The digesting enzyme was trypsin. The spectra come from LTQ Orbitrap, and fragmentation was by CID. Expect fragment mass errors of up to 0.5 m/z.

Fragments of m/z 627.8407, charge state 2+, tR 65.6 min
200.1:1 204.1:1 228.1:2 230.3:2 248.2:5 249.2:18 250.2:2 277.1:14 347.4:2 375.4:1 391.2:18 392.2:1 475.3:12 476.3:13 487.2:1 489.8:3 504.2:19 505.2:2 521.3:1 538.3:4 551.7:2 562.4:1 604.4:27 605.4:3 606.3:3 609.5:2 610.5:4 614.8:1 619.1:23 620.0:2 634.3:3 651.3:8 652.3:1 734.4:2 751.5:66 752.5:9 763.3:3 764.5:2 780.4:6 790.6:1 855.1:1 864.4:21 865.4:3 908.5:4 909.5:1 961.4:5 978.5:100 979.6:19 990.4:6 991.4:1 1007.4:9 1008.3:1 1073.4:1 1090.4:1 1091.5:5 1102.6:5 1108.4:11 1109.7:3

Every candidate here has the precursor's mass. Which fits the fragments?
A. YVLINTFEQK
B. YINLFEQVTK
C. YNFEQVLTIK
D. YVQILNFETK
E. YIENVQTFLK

B = YINLFEQVTK.

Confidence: 99%
Annotation:
248.2 y2
249.2 a2
277.1 b2
347.4 y3
391.2 b3
392.2 b3 isotope
475.3 y4
476.3 a4
489.8 y8^2+
504.2 b4
505.2 b4 isotope
604.4 y5
605.4 y5 isotope
619.1 precursor-H2O^2+
634.3 b5-NH3
651.3 b5
652.3 b5 isotope
751.5 y6
752.5 y6 isotope
763.3 b6-NH3
780.4 b6
864.4 y7
865.4 y7 isotope
908.5 b7
909.5 b7 isotope
961.4 y8-NH3
978.5 y8
979.6 y8 isotope
990.4 b8-NH3
991.4 b8-NH3 isotope
1007.4 b8
1008.3 b8 isotope
1108.4 b9